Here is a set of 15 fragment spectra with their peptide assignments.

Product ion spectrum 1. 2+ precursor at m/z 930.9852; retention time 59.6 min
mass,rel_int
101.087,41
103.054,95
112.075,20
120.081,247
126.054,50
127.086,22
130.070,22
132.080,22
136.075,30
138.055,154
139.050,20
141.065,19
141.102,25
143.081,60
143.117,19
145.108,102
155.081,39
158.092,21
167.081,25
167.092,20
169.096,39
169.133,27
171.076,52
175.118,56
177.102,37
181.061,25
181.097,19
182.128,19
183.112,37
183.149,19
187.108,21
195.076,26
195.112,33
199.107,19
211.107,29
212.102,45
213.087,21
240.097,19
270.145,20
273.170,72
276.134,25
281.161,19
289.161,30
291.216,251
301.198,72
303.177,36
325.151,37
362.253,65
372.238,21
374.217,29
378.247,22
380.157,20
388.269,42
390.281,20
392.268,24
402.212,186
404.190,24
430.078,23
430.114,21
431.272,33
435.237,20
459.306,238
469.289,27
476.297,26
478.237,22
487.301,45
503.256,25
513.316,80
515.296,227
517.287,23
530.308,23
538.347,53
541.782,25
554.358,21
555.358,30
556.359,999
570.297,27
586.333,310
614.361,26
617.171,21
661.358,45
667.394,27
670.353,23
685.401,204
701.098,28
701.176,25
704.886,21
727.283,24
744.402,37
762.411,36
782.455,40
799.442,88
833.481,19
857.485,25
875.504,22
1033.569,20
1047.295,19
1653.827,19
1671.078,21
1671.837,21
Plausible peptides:
  (itraq4)-QELAVFC(cam)SPEPPAK(itraq4): almost certain, 99%
Assignments:
291.216 → y1
362.253 → y2
459.306 → y3
556.359 → y4
782.455 → y6
273.170 → b1
402.212 → b2
515.296 → b3
586.333 → b4
685.401 → b5
538.347 → y4-H2O
667.394 → b5-H2O
374.217 → a2
487.301 → a3
141.102 → internal PA-CO
169.096 → internal PA
195.112 → internal PP
120.081 → imm. F
145.108 → cleaved tag

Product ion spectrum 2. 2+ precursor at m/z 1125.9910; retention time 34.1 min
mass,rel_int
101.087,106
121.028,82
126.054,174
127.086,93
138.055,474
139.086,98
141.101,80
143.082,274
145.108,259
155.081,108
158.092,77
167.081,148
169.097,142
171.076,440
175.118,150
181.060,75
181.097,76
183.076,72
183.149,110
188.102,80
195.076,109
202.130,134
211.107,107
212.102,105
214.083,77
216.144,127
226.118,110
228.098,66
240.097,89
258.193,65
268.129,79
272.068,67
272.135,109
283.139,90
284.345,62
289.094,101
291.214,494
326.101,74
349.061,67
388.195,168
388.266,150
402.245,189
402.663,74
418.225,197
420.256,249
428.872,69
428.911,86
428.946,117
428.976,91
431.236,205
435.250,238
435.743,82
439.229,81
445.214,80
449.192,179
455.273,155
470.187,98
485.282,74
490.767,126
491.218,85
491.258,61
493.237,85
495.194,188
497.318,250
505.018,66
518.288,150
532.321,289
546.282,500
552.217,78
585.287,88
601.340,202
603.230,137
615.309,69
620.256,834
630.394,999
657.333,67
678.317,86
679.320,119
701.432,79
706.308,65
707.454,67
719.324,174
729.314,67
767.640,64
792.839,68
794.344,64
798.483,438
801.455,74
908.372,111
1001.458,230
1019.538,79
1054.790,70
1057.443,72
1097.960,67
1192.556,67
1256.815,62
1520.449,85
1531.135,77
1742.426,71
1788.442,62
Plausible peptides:
  (itraq4)-LC(cam)QC(cam)SDNIDPNAVGNC(cam)NR: almost certain, 99%
Assignments:
175.118 → y1
449.192 → y3
620.256 → y5
719.324 → y6
1001.458 → y9
258.193 → b1
418.225 → b2
546.282 → b3
706.308 → b4
908.372 → b6
158.092 → y1-NH3
272.135 → y2-NH3
603.230 → y5-NH3
518.288 → a3
678.317 → a4
283.139 → internal PNA
439.229 → internal PNAVG
145.108 → cleaved tag

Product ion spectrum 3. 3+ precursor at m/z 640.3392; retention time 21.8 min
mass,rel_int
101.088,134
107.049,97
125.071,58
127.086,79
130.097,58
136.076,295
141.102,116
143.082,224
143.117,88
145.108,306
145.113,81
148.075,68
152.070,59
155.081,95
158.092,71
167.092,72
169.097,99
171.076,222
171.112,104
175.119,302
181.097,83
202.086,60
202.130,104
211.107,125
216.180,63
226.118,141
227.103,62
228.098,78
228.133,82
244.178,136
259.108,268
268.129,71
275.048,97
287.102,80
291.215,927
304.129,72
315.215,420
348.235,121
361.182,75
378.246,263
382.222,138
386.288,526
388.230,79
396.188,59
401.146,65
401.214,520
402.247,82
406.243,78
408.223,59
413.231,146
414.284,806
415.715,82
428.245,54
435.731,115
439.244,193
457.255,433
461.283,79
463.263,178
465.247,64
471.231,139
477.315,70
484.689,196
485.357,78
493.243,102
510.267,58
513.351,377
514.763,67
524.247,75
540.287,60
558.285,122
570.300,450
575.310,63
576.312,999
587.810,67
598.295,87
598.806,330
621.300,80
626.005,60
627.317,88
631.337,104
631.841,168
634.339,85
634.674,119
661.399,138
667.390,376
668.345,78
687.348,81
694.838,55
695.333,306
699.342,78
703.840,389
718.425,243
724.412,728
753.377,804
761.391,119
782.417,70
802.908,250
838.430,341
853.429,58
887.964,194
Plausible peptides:
  (itraq4)-VAVVQYSGTGQQRPER: almost certain, 99%
Assignments:
175.119 → y1
401.214 → y3
435.731 → y7²⁺
514.763 → y9²⁺
558.285 → y10²⁺
703.840 → y12²⁺
753.377 → y13²⁺
802.908 → y14²⁺
838.430 → y15²⁺
244.178 → b1
315.215 → b2
414.284 → b3
513.351 → b4
158.092 → y1-NH3
540.287 → y4-NH3
668.345 → y5-NH3
853.429 → y7-NH3
694.838 → y12-H2O²⁺
695.333 → y12-NH3²⁺
216.180 → a1
386.288 → a3
485.357 → a4
634.339 → precursor-H2O³⁺
634.674 → precursor-NH3³⁺
382.222 → internal QRP
136.076 → imm. Y
145.108 → cleaved tag

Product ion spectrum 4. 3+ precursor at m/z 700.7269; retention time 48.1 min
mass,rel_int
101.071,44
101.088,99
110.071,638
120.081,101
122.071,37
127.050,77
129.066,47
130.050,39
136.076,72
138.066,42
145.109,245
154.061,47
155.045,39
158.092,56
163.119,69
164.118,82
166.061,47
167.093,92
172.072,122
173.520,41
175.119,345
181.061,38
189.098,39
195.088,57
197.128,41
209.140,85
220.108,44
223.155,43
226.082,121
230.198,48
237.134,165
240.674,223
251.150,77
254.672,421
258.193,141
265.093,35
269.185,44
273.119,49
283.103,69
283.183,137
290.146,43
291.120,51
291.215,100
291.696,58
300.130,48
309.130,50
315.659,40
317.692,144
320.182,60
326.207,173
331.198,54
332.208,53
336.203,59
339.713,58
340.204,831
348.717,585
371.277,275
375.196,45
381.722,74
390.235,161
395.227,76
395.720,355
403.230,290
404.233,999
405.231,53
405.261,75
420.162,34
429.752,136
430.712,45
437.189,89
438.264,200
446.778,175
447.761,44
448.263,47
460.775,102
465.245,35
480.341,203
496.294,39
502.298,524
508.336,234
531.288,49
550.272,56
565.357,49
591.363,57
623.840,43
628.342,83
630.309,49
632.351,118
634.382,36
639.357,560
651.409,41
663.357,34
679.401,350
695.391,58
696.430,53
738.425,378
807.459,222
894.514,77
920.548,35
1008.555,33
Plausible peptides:
  (itraq4)-IIHGNQIATNGVVHVIDR: almost certain, 99%
Assignments:
175.119 → y1
290.146 → y2
403.230 → y3
502.298 → y4
639.357 → y5
320.182 → y5²⁺
738.425 → y6
894.514 → y8
447.761 → y8²⁺
1008.555 → y9
258.193 → b1
371.277 → b2
508.336 → b3
254.672 → b3²⁺
565.357 → b4
283.183 → b4²⁺
679.401 → b5
340.204 → b5²⁺
807.459 → b6
404.233 → b6²⁺
920.548 → b7
460.775 → b7²⁺
496.294 → b8²⁺
632.351 → b11²⁺
158.092 → y1-NH3
273.119 → y2-NH3
331.198 → b5-H2O²⁺
395.227 → b6-H2O²⁺
395.720 → b6-NH3²⁺
623.840 → b11-NH3²⁺
230.198 → a1
480.341 → a3
651.409 → a5
167.093 → internal HG-CO
172.072 → internal GN
195.088 → internal HG
209.140 → internal VH-CO
223.155 → internal IH-CO
237.134 → internal VH
251.150 → internal IH
300.130 → internal GNQ
309.130 → internal HGN
336.203 → internal VVH
437.189 → internal HGNQ
465.245 → internal HVID
101.071 → imm. Q
110.071 → imm. H
145.109 → cleaved tag
448.263 → y8²⁺ iso1

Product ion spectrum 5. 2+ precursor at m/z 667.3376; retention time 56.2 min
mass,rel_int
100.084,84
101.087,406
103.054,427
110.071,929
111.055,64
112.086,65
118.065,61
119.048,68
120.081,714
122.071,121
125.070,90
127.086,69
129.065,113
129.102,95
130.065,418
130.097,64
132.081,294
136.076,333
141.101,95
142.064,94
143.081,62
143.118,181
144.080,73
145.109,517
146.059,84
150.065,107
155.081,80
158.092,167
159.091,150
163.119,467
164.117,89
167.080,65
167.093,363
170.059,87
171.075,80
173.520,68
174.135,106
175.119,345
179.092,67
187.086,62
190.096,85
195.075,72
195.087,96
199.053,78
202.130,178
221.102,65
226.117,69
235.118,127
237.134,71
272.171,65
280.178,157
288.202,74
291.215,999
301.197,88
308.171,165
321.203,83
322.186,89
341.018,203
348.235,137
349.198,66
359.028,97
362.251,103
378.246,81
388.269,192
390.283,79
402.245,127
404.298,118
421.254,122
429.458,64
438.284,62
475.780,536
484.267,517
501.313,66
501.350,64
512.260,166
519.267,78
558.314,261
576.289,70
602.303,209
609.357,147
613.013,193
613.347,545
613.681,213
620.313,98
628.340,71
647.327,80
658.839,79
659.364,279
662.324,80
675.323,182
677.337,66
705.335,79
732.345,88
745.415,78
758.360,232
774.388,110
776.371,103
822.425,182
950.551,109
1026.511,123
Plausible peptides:
  (itraq4)-YGFYTHVFR: almost certain, 99%
Assignments:
175.119 → y1
322.186 → y2
421.254 → y3
558.314 → y4
659.364 → y5
822.425 → y6
1026.511 → y8
308.171 → b1
512.260 → b3
675.323 → b4
776.371 → b5
158.092 → y1-NH3
758.360 → b5-H2O
280.178 → a1
484.267 → a3
647.327 → a4
110.071 → imm. H
112.086 → imm. R-NH3
120.081 → imm. F
136.076 → imm. Y
145.109 → cleaved tag

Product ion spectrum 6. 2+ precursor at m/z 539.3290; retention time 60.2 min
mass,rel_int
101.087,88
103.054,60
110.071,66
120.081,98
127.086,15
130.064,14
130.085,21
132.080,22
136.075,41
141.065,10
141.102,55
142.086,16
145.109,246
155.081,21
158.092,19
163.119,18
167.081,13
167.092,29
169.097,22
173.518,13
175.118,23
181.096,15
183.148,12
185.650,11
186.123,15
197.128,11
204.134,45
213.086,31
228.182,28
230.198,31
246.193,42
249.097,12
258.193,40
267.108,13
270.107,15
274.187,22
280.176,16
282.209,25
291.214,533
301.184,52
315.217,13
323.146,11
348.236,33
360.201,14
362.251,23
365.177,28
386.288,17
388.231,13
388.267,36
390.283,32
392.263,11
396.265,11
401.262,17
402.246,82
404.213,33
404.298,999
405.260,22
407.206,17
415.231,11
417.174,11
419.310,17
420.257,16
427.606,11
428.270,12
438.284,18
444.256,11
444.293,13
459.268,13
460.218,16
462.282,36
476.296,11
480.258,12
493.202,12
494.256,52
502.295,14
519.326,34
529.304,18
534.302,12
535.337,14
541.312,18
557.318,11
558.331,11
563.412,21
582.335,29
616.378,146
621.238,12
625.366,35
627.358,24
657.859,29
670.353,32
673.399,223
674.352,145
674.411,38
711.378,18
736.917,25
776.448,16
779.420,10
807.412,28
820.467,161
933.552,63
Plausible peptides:
  (itraq4)-LFGPDLK(itraq4): almost certain, 99%
Assignments:
291.214 → y1
404.298 → y2
519.326 → y3
616.378 → y4
673.399 → y5
820.467 → y6
258.193 → b1
405.260 → b2
462.282 → b3
274.187 → y1-NH3
386.288 → y2-H2O
502.295 → y3-NH3
230.198 → a1
127.086 → internal GP-CO
155.081 → internal GP
213.086 → internal PD
270.107 → internal GPD
417.174 → internal FGPD
120.081 → imm. F
145.109 → cleaved tag

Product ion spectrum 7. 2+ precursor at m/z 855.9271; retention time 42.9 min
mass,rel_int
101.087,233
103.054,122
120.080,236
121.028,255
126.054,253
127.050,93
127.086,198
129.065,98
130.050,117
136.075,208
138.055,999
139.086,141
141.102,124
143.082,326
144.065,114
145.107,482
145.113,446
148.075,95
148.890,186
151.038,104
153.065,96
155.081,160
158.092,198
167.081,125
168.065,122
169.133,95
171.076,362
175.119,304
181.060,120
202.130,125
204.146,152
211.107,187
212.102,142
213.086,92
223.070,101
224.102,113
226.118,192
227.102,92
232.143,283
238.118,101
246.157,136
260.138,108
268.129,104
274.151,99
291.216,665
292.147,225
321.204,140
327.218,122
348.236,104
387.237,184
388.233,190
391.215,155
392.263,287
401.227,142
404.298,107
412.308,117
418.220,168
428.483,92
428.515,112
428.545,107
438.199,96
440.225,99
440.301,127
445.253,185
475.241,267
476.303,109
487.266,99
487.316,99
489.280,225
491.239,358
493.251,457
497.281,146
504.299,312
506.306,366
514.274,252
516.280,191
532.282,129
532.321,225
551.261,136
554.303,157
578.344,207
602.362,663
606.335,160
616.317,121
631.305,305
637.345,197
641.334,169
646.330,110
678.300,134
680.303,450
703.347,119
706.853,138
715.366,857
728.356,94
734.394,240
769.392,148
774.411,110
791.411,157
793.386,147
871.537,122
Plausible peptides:
  (itraq4)-SVGGSGGGSFGDNLVTR: highly likely, 90%
Assignments:
175.119 → y1
602.362 → y5
774.411 → y7
232.143 → b1
388.233 → b3
445.253 → b4
532.282 → b5
646.330 → b7
703.347 → b8
158.092 → y1-NH3
514.274 → b5-H2O
204.146 → a1
120.080 → imm. F

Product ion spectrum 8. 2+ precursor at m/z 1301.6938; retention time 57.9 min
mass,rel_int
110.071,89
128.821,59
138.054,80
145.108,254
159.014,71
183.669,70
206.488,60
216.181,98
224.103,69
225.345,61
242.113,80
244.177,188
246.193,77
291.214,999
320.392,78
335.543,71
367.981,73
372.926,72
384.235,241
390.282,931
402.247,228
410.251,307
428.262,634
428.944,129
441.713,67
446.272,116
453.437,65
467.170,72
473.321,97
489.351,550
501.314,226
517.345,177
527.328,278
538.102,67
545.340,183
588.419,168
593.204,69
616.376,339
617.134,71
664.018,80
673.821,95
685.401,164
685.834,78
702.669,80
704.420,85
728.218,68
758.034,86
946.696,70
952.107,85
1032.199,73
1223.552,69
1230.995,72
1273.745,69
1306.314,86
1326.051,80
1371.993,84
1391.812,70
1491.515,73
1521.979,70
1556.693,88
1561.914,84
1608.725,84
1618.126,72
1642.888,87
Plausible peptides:
  (itraq4)-VTTVASHTSDSDVPSGVTEVVVK(itraq4): highly likely, 90%
Assignments:
291.214 → y1
390.282 → y2
489.351 → y3
588.419 → y4
244.177 → b1
446.272 → b3
545.340 → b4
616.376 → b5
428.262 → b3-H2O
527.328 → b4-H2O
685.401 → b6-H2O
216.181 → a1
517.345 → a4
224.103 → internal PSG-H2O
242.113 → internal PSG
110.071 → imm. H
145.108 → cleaved tag

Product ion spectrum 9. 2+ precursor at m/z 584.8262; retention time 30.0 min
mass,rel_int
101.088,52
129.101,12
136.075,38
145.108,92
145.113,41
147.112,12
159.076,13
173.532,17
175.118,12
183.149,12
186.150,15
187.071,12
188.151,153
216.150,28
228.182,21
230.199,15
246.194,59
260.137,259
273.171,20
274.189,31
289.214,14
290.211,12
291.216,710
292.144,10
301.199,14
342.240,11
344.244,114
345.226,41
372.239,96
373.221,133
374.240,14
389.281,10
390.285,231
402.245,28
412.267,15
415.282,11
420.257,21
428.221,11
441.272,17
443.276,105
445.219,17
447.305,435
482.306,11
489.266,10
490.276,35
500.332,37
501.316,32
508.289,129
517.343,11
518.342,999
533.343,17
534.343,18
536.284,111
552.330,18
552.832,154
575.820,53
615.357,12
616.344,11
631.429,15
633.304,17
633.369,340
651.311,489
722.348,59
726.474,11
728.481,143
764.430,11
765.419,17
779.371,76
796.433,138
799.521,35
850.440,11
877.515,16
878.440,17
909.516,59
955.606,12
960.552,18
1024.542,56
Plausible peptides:
  (itraq4)-DLYDAGVK(itraq4): almost certain, 99%
Assignments:
291.216 → y1
390.285 → y2
447.305 → y3
518.342 → y4
633.369 → y5
796.433 → y6
909.516 → y7
260.137 → b1
373.221 → b2
536.284 → b3
651.311 → b4
722.348 → b5
779.371 → b6
878.440 → b7
274.189 → y1-NH3
500.332 → y4-H2O
501.316 → y4-NH3
615.357 → y5-H2O
616.344 → y5-NH3
633.304 → b4-H2O
345.226 → a2
508.289 → a3
850.440 → a7
575.820 → precursor-H2O²⁺
159.076 → internal DA-CO
187.071 → internal DA
136.075 → imm. Y
145.108 → cleaved tag

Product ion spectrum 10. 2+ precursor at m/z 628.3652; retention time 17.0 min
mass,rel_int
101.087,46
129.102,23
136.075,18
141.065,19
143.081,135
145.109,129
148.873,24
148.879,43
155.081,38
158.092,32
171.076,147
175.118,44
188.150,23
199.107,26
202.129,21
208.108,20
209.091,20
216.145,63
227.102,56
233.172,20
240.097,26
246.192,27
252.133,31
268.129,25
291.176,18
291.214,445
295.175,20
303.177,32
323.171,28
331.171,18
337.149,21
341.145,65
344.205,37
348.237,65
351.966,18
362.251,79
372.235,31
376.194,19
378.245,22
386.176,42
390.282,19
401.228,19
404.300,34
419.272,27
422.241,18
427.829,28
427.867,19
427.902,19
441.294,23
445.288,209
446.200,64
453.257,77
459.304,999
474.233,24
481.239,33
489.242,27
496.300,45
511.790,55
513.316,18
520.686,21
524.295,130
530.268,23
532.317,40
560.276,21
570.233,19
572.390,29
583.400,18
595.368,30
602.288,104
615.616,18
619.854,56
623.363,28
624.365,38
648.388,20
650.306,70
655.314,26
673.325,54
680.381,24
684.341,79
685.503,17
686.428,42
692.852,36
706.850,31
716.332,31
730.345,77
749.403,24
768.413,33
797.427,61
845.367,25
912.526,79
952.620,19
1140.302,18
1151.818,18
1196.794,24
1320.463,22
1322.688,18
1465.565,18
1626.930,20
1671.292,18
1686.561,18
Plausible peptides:
  (itraq4)-AQPENIPAK(itraq4): almost certain, 99%
Assignments:
291.214 → y1
362.251 → y2
459.304 → y3
572.390 → y4
686.428 → y5
912.526 → y7
216.145 → b1
344.205 → b2
684.341 → b5
797.427 → b6
441.294 → y3-H2O
511.790 → y8-H2O²⁺
188.150 → a1
619.854 → precursor-NH3²⁺
341.145 → internal PEN
145.109 → cleaved tag

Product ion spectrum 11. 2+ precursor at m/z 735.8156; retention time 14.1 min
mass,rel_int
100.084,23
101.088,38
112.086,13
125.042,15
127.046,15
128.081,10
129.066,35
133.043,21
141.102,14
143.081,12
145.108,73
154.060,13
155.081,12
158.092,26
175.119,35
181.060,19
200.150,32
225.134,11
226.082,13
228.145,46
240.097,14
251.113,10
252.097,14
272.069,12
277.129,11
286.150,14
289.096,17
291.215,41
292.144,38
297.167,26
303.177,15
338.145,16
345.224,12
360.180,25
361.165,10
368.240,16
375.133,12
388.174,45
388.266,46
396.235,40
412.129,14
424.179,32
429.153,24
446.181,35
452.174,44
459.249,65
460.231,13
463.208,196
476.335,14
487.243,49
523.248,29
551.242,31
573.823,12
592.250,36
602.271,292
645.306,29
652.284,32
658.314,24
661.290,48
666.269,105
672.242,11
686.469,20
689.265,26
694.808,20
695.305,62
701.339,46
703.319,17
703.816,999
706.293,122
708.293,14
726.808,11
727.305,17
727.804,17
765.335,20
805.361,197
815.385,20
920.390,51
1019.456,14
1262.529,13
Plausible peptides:
  (itraq4)-M(ox)C(cam)VDVNEC(cam)QR: almost certain, 99%
Assignments:
175.119 → y1
303.177 → y2
463.208 → y3
592.250 → y4
706.293 → y5
805.361 → y6
920.390 → y7
1019.456 → y8
292.144 → b1
452.174 → b2
551.242 → b3
666.269 → b4
765.335 → b5
158.092 → y1-NH3
286.150 → y2-NH3
446.181 → y3-NH3
689.265 → y5-NH3
388.174 → b2-CH4SO
487.243 → b3-CH4SO
602.271 → b4-CH4SO
701.339 → b5-CH4SO
815.385 → b6-CH4SO
424.179 → a2
523.248 → a3
703.816 → precursor-CH4SO²⁺
726.808 → precursor-H2O²⁺
727.305 → precursor-NH3²⁺
375.133 → internal C(cam)VD
112.086 → imm. R-NH3
133.043 → imm. C(cam)
145.108 → cleaved tag
727.804 → precursor-NH3²⁺ iso1

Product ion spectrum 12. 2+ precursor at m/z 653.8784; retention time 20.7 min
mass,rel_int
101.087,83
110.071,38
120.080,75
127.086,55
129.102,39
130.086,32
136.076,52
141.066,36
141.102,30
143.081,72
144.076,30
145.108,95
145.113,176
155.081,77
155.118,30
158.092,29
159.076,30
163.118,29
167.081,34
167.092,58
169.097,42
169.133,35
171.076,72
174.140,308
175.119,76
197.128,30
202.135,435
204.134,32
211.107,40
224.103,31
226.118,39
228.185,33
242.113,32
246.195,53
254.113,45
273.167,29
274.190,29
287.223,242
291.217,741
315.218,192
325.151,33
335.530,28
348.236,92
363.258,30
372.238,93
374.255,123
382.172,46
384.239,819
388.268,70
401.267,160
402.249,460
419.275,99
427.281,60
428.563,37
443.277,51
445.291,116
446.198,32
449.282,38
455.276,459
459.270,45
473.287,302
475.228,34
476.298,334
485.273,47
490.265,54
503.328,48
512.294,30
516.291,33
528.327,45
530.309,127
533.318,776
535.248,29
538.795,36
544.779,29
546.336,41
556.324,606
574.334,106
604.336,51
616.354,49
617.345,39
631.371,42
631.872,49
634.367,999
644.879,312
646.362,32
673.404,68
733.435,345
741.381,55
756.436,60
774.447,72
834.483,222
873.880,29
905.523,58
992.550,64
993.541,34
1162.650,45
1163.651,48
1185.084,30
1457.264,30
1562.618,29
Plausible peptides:
  (itraq4)-GLSATVTGGQK(itraq4): almost certain, 99%
Assignments:
291.217 → y1
419.275 → y2
476.298 → y3
533.318 → y4
634.367 → y5
733.435 → y6
834.483 → y7
905.523 → y8
992.550 → y9
315.218 → b2
402.249 → b3
473.287 → b4
574.334 → b5
673.404 → b6
774.447 → b7
274.190 → y1-NH3
401.267 → y2-H2O
459.270 → y3-NH3
516.291 → y4-NH3
616.354 → y5-H2O
617.345 → y5-NH3
384.239 → b3-H2O
455.276 → b4-H2O
556.324 → b5-H2O
756.436 → b7-H2O
287.223 → a2
374.255 → a3
445.291 → a4
546.336 → a5
644.879 → precursor-H2O²⁺
141.066 → internal SA-H2O
159.076 → internal SA

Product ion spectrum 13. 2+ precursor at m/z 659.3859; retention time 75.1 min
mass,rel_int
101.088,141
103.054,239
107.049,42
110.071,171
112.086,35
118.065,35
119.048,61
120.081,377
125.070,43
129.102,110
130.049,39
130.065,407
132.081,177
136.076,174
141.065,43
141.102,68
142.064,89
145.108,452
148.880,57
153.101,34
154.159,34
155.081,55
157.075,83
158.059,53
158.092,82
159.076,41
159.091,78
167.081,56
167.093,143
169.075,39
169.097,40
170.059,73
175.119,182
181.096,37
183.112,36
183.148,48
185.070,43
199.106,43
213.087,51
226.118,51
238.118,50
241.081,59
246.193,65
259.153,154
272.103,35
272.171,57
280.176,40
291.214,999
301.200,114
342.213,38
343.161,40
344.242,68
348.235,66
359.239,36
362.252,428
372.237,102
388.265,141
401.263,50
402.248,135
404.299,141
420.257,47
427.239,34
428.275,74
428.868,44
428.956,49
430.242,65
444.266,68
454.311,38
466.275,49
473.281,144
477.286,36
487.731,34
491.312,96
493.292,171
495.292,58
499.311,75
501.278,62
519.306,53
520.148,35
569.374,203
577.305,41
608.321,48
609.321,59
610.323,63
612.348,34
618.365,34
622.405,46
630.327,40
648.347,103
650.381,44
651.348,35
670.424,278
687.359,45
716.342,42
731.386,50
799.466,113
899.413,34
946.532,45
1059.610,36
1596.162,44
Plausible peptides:
  (itraq4)-NLFETPILAR: almost certain, 99%
Assignments:
175.119 → y1
359.239 → y3
569.374 → y5
670.424 → y6
799.466 → y7
946.532 → y8
1059.610 → y9
259.153 → b1
372.237 → b2
519.306 → b3
648.347 → b4
158.092 → y1-NH3
342.213 → y3-NH3
454.311 → y4-H2O
731.386 → b5-H2O
344.242 → a2
491.312 → a3
650.381 → precursor-H2O²⁺
112.086 → imm. R-NH3
120.081 → imm. F
145.108 → cleaved tag

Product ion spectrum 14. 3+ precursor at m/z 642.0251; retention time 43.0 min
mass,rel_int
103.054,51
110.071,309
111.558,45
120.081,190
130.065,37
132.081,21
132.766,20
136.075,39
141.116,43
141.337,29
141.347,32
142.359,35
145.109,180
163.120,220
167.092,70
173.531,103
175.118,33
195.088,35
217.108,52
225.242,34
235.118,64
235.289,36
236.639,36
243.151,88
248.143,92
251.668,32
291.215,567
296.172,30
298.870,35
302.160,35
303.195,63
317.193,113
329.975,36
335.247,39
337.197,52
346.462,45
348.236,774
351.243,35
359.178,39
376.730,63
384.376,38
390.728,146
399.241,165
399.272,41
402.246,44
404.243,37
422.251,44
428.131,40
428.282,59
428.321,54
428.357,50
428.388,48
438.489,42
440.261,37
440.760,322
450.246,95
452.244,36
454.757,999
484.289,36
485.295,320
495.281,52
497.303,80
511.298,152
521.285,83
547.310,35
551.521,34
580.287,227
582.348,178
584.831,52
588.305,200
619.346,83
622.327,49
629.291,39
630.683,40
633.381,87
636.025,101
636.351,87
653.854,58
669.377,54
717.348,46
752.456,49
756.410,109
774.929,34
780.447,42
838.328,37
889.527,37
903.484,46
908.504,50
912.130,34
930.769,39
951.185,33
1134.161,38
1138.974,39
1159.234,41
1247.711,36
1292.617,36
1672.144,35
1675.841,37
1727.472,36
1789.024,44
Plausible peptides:
  (itraq4)-SK(itraq4)EFQLFSSPHGK(itraq4): almost certain, 99%
Assignments:
291.215 → y1
348.236 → y2
485.295 → y3
243.151 → y3²⁺
582.348 → y4
669.377 → y5
756.410 → y6
903.484 → y7
452.244 → y7²⁺
633.381 → b3
317.193 → b3²⁺
780.447 → b4
390.728 → b4²⁺
908.504 → b5
454.757 → b5²⁺
511.298 → b6²⁺
584.831 → b7²⁺
619.346 → b8-H2O²⁺
752.456 → a4
636.025 → precursor-H2O³⁺
636.351 → precursor-NH3³⁺
167.092 → internal HG-CO
195.088 → internal HG
235.118 → internal PH
402.246 → internal K(itraq4)E
110.071 → imm. H
120.081 → imm. F
145.109 → cleaved tag

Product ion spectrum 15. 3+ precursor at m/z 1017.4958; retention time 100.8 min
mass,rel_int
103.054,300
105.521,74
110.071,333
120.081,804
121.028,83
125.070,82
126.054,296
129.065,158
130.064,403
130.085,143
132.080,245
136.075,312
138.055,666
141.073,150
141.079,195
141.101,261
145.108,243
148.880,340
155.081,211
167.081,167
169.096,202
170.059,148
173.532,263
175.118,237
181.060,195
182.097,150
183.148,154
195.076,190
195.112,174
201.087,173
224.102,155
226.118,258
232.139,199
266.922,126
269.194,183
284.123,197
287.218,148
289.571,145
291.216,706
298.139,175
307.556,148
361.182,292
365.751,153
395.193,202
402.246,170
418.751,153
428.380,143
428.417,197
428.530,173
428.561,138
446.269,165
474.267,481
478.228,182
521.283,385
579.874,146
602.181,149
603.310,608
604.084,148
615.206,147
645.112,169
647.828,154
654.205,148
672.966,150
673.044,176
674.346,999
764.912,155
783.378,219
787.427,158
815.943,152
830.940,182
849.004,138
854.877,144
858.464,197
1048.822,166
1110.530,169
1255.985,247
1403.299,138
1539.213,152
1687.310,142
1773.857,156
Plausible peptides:
  (itraq4)-SELEAIASPPAETHVFTVEDFDAFQR: highly likely, 90%
Assignments:
175.118 → y1
521.283 → y4
783.378 → y6
232.139 → b1
361.182 → b2
474.267 → b3
603.310 → b4
674.346 → b5
787.427 → b6
858.464 → b7
446.269 → a3
298.139 → internal PAE
395.193 → internal PPAE
110.071 → imm. H
120.081 → imm. F
145.108 → cleaved tag

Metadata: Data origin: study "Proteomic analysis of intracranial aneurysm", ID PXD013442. Derived from Homo sapiens. Recorded for this sample: material: brain vessel tissue; groups in itraq mix: control and three intracranial aneurysm subgroups (pooled). The digestion used trypsin. Instrument: LTQ Orbitrap; fragmentation: HCD.